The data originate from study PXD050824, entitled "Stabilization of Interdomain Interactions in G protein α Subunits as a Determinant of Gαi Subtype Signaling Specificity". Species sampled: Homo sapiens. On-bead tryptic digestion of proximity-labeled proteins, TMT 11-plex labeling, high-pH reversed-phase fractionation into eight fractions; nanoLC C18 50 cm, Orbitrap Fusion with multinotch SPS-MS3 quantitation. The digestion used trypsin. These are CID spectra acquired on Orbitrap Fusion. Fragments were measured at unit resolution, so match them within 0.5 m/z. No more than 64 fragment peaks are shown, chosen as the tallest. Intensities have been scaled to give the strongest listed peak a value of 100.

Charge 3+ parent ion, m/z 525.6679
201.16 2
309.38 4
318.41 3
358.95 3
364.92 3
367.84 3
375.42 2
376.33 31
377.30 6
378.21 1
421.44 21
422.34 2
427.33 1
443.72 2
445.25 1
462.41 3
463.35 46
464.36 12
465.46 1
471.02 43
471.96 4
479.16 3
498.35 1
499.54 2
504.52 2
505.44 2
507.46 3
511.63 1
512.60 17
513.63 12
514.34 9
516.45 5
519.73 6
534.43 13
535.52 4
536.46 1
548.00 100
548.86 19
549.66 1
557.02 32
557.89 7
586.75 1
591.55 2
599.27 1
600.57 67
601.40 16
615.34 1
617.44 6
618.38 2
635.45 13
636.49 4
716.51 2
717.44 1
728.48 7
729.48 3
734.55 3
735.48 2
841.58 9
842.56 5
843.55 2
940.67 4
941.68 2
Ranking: {"(+229.16)-LGSQLIVTASK(+229.16)": "confident"}
Mods: a TMT 6/10/11-plex tag on the N-terminus and a TMT 6/10/11-plex tag on K11
Elemental formula: C65[13C]8H129N15[15N]2O20
Calculated monoisotopic mass: 1573.9809 Da
Precursor mass error: +0.6 ppm
Intensity explained: 78%
Cleavages seen: 6 of 10
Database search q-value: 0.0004
Protein: Protein FAM171A1 (FAM171A1, Q5VUB5)
Residues: 82-92
Species: Homo sapiens
Neutral mass: 1573.982 Da
Matched peaks: y1 at 376.33; y2 at 463.35; y3 at 534.43; y4 at 635.45; y4^2+ at 318.41; y5 at 734.55; y5^2+ at 367.84; b5 at 728.48; b5^2+ at 364.92; b6 at 841.58; b6^2+ at 421.44; b7 at 940.67; b7^2+ at 471.02; b9^2+ at 557.02; b10^2+ at 600.57; y3-H2O at 516.45; y5-H2O at 716.51; b8-H2O^2+ at 512.60; b9-H2O^2+ at 548.00; y1 iso1 at 377.30; y2 iso1 at 464.36; y3 iso1 at 535.52; y4 iso1 at 636.49; b5 iso1 at 729.48; y5 iso1 at 735.48; b6 iso1 at 842.56; b7 iso1 at 941.68